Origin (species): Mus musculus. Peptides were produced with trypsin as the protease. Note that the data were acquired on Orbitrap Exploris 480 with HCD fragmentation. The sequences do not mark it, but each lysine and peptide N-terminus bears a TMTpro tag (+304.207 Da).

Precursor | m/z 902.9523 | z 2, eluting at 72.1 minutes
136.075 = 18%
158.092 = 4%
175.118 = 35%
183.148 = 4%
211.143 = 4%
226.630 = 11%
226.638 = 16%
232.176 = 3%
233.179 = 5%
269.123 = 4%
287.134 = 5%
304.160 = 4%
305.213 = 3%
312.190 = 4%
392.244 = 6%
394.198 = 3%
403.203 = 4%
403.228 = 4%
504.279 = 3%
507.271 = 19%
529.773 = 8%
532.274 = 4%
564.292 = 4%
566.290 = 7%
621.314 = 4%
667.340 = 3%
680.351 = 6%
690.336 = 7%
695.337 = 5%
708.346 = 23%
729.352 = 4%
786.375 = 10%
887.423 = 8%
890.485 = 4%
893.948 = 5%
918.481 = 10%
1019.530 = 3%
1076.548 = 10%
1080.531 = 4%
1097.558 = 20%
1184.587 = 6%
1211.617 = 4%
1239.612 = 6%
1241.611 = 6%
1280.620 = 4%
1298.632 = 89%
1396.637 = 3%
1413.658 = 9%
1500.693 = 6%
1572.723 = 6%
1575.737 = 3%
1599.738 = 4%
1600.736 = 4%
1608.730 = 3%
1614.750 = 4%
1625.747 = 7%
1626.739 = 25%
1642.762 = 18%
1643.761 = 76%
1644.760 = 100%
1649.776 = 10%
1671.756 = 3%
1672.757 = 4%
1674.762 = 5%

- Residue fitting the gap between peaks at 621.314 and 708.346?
  The gap comes to 87.032. The residue that fits is serine (S), residue mass 87.032.

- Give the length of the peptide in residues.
  14 residues in total.

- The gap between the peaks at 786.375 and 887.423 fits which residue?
  The interval measures 101.048 and matches threonine (T), residue mass 101.048.

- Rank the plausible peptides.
  SDGGSPITGYYVER 99%

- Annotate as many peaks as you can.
  136.075 = immonium Y, 158.092 = y1-NH3, 175.118 = y1, 183.148 = int. PI-CO, 211.143 = int. PI, 287.134 = y2-NH3, 304.160 = y2, 305.213 = intact tag, 312.190 = int. PIT, 392.244 = b1, 403.228 = y3, 507.271 = b2, 532.274 = int. PITGY, 564.292 = b3, 566.290 = y4, 621.314 = b4, 680.351 = a5, 690.336 = b5-H2O, 695.337 = int. PITGYY, 708.346 = b5, 729.352 = y5, 786.375 = y6, 887.423 = y7, 890.485 = a7, 893.948 = p-H2O 2+, 918.481 = b7, 1019.530 = b8, 1076.548 = b9, 1080.531 = y9-NH3, 1097.558 = y9, 1184.587 = y10, 1211.617 = a10, 1239.612 = b10, 1241.611 = y11, 1280.620 = y12-H2O, 1298.632 = y12, 1396.637 = y13-NH3, 1413.658 = y13

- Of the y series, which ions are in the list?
  y1, y2, y3, y4, y5, y6, y7, y9, y10, y11, y12 and y13.

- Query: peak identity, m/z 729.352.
  mz=729.352; ion=y5; description=the last 5 residues (YYVER), charge 1+

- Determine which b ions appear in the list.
  b1, b2, b3, b4, b5, b7, b8, b9 and b10.